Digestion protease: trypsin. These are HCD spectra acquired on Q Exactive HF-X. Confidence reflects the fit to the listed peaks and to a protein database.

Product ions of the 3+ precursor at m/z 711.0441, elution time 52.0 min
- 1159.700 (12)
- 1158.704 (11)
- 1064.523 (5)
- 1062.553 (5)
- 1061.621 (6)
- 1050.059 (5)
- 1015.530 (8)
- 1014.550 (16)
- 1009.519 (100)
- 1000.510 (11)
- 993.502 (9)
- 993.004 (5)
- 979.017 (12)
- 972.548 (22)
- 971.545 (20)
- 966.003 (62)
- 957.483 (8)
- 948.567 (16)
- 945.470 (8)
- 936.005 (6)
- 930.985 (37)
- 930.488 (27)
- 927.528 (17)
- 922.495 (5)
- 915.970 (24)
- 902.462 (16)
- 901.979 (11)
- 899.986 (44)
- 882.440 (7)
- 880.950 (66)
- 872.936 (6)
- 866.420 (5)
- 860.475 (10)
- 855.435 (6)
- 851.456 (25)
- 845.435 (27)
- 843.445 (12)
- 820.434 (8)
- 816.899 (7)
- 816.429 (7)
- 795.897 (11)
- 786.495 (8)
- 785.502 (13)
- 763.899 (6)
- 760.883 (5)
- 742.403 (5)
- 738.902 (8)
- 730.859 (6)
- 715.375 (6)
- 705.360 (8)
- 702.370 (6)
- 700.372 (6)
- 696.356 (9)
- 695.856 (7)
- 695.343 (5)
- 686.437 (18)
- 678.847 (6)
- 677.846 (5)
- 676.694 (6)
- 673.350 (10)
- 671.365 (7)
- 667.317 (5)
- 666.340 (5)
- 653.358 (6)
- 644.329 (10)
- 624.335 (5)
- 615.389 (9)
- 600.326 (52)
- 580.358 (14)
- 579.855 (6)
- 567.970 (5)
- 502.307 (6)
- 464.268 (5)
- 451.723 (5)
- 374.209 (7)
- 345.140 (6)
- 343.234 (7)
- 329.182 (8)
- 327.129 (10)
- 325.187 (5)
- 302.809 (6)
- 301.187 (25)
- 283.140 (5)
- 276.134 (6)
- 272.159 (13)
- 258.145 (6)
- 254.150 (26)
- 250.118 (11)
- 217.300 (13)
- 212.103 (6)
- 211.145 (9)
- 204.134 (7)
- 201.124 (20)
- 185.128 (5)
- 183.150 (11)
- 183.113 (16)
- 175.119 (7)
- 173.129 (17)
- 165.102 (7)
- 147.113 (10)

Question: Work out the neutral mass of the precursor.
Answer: The m/z less the proton mass (1.00728), all multiplied by 3, is 2130.110 Da.

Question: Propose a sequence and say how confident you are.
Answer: ISAVAVAERVAYERGEEPGK (prob. 0.99)

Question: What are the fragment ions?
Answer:
y1: 147.113
a2: 173.129
b2-H2O: 183.113
b2: 201.124
y2: 204.134
b3-H2O: 254.150
internal-SAV: 258.145
b3: 272.159
y3: 301.187
internal-SAVA: 329.182
b13-H2O++: 671.365
y19+++: 673.350
y12++: 695.856
y12++ isotope: 696.356
y14++: 795.897
y15++: 845.435
b16++: 851.456
y16++: 880.950
b17++: 915.970
y17++: 930.488
y17++ isotope: 930.985
y18-NH3++: 957.483
y18++: 966.003
b19++: 993.004
b19++ isotope: 993.502
y19-H2O++: 1000.510
y19++: 1009.519